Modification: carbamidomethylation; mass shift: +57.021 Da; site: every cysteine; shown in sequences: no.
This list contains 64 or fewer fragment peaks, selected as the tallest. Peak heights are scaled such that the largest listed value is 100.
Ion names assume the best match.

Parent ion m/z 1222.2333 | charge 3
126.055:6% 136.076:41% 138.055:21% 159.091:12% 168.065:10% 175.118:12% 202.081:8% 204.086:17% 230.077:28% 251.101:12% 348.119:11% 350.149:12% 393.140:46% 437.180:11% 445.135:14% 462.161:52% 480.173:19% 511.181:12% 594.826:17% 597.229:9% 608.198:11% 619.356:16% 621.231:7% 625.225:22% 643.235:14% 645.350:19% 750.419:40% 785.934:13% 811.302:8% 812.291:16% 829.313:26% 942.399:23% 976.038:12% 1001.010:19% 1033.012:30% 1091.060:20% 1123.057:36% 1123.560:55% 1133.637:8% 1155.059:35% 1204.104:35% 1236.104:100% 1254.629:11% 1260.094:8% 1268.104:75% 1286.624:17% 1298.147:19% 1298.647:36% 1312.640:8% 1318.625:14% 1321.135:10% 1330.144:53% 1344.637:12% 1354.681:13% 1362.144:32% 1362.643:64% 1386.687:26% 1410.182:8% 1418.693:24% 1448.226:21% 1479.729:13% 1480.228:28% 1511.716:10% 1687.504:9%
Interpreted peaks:
| m/z | ion |
|---|---|
| 136.076 | immonium Y |
| 159.091 | immonium W |
| 175.118 | y1 |
| 202.081 | a2 |
| 230.077 | b2 |
| 251.101 | int. YS |
| 350.149 | int. YW |
| 393.140 | b3 |
| 437.180 | int. SYW |
| 462.161 | b4-H2O |
| 480.173 | b4 |
| 594.826 | y10(2+) |
| 619.356 | y5 |
| 625.225 | b5-H2O |
| 643.235 | b5 |
| 645.350 | y11(2+) |
| 750.419 | y13(2+) |
| 785.934 | y14(2+) |
| 811.302 | b6-H2O |
| 812.291 | b6-NH3 |
| 829.313 | b6 |
| 942.399 | b7 |
| 1001.010 | y18-CH4SO(2+) |
| 1033.012 | y18(2+) |
| 1123.057 | y20-CH4SO(2+) |
| 1123.560 | y20-CH4SO(2+) iso1 |
| 1155.059 | y20(2+) |
| 1236.104 | y22-CH4SO(2+) |
| 1268.104 | y22(2+) |
| 1286.624 | y23-CH4SO(2+) |
| 1318.625 | y23(2+) |
| 1330.144 | y24-CH4SO(2+) |
| 1362.144 | y24(2+) |
| 1362.643 | y24(2+) iso1 |
| 1386.687 | y25-CH4SO(2+) |
| 1410.182 | y25-NH3(2+) |
| 1418.693 | y25(2+) |
| 1479.729 | y26-CH4SO(2+) |
| 1480.228 | y26-CH4SO(2+) iso1 |
| 1511.716 | y26(2+) |
ID: NDYSYWLSTPEPM(+15.99)P(+15.99)M(+15.99)SM(+15.99)APITGENIRPFISR - very weak, 25%; NDYSYWLSTPEP(+15.99)MP(+15.99)M(+15.99)SM(+15.99)APITGENIRPFISR - very weak, 10%
Precursor neutral mass: 3663.678 Da

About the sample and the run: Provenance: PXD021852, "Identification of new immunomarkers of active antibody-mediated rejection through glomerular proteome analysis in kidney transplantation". The biological source of the sample is Homo sapiens. The proteins underwent trypsin digestion. Analysis was carried out on Orbitrap Fusion Lumos.